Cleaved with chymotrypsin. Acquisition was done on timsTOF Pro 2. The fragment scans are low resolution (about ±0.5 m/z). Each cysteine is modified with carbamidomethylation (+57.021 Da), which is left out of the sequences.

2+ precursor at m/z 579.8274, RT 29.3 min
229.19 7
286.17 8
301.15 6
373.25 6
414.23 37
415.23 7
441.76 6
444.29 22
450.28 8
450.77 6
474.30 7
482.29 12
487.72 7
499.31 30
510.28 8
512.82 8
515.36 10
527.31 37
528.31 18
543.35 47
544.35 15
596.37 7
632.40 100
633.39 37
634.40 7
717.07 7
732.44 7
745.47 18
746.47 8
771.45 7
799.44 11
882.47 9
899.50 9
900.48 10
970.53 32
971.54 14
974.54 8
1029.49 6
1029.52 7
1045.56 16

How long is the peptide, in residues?
Residues: 11.

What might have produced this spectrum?
LGDQIPKFAVA (confidence 0.99)

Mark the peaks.
y6	632.40
y7	745.47
y7++	373.25
y10	1045.56
b3	286.17
b4	414.23
b5	527.31
b8	899.50
b8++	450.28
b9	970.53
b5-NH3	510.28
b8-NH3	882.47
a5	499.31
a6	596.37
b4 isotope	415.23
y6 isotope	633.39
y7 isotope	746.47

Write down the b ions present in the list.
b3, b4, b5, b8 and b9.

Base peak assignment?
m/z: 632.40 | Ion: y6 | Description: the last 6 residues (PKFAVA), charge 1+